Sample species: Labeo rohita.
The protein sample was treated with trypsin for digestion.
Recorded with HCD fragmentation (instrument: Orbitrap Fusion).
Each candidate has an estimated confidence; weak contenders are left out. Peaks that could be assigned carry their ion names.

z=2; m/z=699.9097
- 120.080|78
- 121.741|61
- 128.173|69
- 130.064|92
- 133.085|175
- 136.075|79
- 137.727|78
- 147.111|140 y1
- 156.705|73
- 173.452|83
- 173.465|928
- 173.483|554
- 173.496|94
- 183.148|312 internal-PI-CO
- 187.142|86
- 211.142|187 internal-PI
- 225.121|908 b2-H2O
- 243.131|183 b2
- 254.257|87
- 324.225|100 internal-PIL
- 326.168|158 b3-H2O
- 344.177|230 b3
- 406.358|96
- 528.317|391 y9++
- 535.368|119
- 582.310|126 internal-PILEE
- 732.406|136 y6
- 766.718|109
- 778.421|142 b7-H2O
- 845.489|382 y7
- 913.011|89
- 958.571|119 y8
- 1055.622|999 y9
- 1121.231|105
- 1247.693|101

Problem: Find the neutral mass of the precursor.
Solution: The calculation (m/z − 1.00728) × 2 returns 1397.805 Da.

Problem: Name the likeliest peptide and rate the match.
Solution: (ac)-SLTPILEETLIK
How sure: firm
Close rivals: none

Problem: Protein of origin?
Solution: Tyrosine-protein kinase (H4Q32_026792, A0ABQ8L0D1), residues 2 to 13.